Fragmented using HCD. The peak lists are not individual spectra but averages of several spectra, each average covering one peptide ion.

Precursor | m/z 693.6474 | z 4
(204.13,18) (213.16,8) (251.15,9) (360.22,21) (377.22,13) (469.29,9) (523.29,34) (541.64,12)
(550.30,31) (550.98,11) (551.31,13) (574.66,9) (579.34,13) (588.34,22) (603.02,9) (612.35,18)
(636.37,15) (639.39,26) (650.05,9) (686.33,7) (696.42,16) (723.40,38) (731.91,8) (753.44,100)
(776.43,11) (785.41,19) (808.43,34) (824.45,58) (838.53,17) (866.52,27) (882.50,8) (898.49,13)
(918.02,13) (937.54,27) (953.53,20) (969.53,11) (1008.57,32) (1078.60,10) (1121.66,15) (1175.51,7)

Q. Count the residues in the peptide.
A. 26 residues in total.

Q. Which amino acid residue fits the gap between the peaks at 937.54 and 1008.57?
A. Measured gap 71.03 versus residue mass 71.04: a match to alanine (A).

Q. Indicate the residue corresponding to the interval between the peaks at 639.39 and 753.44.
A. A gap of 114.05 fits asparagine (N), residue mass 114.04.

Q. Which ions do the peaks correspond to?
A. y2 = 204.13, y4 = 360.22, y5 = 523.29, y6 = 636.37, y7 = 723.40, y8 = 824.45, y9 = 937.54, y10 = 1008.57, y11 = 1121.66, y18 2+ = 953.53, b4 = 469.29, b6 = 639.39, b7 = 753.44, b7 2+ = 377.22, b8 = 866.52, b10 = 1078.60, b14 2+ = 776.43, b15 3+ = 550.98, b16 2+ = 882.50, b17 2+ = 918.02, b17 3+ = 612.35, b18 3+ = 650.05, b13-H2O 2+ = 731.91, a8 = 838.53, int. VI = 213.16, int. PDHKHA = 686.33, b15 3+ 13C = 551.31

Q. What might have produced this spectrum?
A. [Carbamidomethyl]-ARIAGINIPDHKHAVIALTSIYGVGK
Est. probability: 0.99
Alternative assignments: n/a

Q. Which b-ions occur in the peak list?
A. b4, b6, b7, b8, b10, b14, b15, b16, b17 and b18.

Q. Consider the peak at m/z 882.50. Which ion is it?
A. That peak, m/z 882.50, is b16 2+: the first 16 residues (ARIAGINIPDHKHAVI), charge 2+.

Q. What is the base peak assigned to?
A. m/z 753.44 is b7: the first 7 residues (ARIAGIN), charge 1+.